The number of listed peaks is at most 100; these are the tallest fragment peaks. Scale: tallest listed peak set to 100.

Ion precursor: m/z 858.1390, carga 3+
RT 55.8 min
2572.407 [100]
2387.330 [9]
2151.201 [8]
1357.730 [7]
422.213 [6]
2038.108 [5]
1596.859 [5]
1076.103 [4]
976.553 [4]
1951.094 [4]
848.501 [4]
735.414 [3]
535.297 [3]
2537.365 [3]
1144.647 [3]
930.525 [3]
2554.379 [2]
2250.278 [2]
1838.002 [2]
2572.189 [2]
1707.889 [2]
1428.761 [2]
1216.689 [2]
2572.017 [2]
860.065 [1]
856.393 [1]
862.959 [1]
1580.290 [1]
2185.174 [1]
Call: GQHVLSLIQPAAPDSKPSSSLAIQK
ID confidence: 0.99
Chemical formula: C113H190N32O36
Calculated monoisotopic mass: 2571.4021 Da
Matched intensity: 92%
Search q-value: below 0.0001
Measured neutral mass: 2571.395 Da
What each peak is: 422.213 (b4); 535.297 (b5); 735.414 (b7); 848.501 (b8); 862.959 (y17^2+); 930.525 (y9); 976.553 (b9); 1076.103 (y21^2+); 1144.647 (b11); 1357.730 (y13); 1428.761 (y14); 1596.859 (y16); 1707.889 (y17-17); 1838.002 (y18); 1951.094 (y19); 2038.108 (y20); 2151.201 (y21); 2185.174 (b22); 2250.278 (y22); 2387.330 (y23); 2572.407 (precursor)

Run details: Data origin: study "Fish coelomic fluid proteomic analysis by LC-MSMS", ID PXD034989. Proteins were subjected to digestion with trypsin. Which instrument? timsTOF Pro.